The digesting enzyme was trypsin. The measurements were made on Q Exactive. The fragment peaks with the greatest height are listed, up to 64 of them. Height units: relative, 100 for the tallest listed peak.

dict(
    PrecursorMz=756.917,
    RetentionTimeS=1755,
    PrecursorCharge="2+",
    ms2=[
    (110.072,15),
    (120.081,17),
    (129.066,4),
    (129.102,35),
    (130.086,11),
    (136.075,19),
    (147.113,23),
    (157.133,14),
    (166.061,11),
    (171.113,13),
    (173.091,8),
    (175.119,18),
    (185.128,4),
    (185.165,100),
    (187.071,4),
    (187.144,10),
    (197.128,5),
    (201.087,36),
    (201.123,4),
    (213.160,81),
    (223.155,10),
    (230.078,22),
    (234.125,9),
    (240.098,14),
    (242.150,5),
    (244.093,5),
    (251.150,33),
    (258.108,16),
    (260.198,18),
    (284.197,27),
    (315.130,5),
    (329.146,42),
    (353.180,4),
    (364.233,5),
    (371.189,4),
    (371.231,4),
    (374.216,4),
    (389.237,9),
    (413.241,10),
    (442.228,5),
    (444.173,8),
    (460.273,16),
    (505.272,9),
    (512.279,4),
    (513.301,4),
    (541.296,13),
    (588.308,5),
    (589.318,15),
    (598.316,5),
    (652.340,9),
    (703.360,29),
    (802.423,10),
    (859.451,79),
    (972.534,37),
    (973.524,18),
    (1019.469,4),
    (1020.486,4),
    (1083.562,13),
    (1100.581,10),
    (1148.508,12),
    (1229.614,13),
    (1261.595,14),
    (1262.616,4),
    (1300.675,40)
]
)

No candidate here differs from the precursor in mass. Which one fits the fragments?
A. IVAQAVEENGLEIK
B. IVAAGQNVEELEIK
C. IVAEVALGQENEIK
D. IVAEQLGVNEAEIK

The peptide is IVAEQLGVNEAEIK (D). Matched b and y fragment ions: 8 for A, 8 for B, 9 for C and 15 for D.

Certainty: 99%
Labelled peaks: y1-H2O at 129.102 | y1-NH3 at 130.086 | y1 at 147.113 | internal-VA at 171.113 | internal-AE-CO at 173.091 | a2 at 185.165 | internal-AE at 201.087 | b2 at 213.160 | internal-EQ-H2O at 240.098 | internal-QL at 242.150 | internal-NE at 244.093 | internal-EQ at 258.108 | y2 at 260.198 | b3 at 284.197 | internal-NEA at 315.130 | internal-AEQ at 329.146 | internal-EQL-H2O at 353.180 | internal-EQL at 371.189 | y3-H2O at 371.231 | y3 at 389.237 | b4 at 413.241 | internal-AEQL at 442.228 | internal-NEAE at 444.173 | y4 at 460.273 | a5 at 513.301 | b5 at 541.296 | y5 at 589.318 | y6 at 703.360 | y7 at 802.423 | y8 at 859.451 | y9 at 972.534 | y10-NH3 at 1083.562 | y10 at 1100.581 | y12 at 1300.675